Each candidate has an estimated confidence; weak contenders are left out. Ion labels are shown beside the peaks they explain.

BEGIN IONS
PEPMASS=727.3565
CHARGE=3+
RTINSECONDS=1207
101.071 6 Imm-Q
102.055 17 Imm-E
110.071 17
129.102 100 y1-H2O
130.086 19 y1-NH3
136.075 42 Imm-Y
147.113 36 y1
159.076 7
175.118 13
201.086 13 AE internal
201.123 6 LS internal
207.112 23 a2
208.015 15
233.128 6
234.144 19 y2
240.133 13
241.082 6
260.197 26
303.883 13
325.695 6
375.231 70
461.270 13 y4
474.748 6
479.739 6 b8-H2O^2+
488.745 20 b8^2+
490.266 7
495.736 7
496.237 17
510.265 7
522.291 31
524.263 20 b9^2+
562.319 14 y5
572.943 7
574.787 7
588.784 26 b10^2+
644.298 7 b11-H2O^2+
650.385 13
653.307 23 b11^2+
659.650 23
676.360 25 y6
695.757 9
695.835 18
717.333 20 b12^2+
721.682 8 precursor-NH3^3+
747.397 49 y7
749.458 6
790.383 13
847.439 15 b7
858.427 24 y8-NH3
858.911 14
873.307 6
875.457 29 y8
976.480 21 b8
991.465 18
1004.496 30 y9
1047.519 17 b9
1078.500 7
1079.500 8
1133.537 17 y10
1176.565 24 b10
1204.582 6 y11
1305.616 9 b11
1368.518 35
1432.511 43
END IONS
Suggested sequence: AYKRQAEEAEEQANTNLSK (confidence 99%)
Modified residues: none | Chemical formula: C90H146N28O35 | Share of listed intensity explained: 59% | Backbone bonds with an ion: 11 of 18 | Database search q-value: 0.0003

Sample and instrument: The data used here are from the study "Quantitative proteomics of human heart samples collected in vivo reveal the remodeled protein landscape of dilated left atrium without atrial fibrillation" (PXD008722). The specimen is from Homo sapiens. Digestion: trypsin. The mass spectrometer used was Q Exactive, with HCD as the fragmentation method.